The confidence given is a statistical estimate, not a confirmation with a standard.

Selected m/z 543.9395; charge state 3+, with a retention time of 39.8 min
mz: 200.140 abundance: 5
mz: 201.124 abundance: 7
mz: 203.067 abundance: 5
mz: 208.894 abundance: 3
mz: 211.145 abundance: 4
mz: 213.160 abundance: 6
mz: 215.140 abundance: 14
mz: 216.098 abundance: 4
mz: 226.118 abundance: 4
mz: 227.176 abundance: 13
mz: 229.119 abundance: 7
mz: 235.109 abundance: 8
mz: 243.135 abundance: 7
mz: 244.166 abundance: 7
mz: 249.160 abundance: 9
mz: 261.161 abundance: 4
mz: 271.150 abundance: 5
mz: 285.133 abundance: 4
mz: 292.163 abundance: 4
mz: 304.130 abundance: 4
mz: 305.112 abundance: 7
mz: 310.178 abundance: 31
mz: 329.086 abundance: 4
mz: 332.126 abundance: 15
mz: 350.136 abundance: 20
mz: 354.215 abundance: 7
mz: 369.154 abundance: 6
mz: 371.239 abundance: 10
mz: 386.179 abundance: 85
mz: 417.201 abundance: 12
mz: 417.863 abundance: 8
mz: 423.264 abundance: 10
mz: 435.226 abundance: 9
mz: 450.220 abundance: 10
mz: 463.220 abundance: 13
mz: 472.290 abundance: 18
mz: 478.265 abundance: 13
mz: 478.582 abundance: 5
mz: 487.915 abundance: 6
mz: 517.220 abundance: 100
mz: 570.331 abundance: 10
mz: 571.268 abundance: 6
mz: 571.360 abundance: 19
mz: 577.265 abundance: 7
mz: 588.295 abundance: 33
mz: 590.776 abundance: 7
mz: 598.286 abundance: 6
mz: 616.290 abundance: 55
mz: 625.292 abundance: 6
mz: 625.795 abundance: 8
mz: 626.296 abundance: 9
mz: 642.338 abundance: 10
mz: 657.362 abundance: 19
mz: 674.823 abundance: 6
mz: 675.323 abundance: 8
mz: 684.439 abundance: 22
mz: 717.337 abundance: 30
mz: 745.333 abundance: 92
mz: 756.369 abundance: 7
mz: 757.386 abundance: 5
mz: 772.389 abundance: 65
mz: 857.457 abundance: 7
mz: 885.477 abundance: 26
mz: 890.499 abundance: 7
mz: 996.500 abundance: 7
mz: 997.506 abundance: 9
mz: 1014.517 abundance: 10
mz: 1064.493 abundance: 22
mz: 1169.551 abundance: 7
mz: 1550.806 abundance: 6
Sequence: RNDMVEIDSFLYK (prob. 99%)
PTMs: none; Chemical formula: C72H112N18O23S; Calculated mass: 1628.7868 Da; Explained intensity: 66%; Bond coverage: 10 of 12; Measured neutral mass: 1628.797 Da
Marked peaks: y2 = 310.178; y3 = 423.264; y4 = 570.331; y5 = 657.362; y6 = 772.389; y7 = 885.477; y8 = 1014.517; b2 = 271.150; b3 = 386.179; b4 = 517.220; b5 = 616.290; b6 = 745.333; y8-H2O = 996.500; b3-NH3 = 369.154; a5 = 588.295; a6 = 717.337; int VE-CO = 201.124; int DS = 203.067; int EI-CO = 215.140; int VE = 229.119; int SF = 235.109; int EI = 243.135; int FL = 261.161; int DSF-H2O = 332.126; int DSF = 350.136; int IDSF = 463.220; y8-H2O M+1 = 997.506

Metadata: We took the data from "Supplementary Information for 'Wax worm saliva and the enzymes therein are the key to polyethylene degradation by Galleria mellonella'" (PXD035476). Species of origin: Galleria mellonella. Experimental condition: material: saliva; time: larva; medium: beeswax. Cleavage enzyme: trypsin. Analysis was carried out on Q Exactive HF.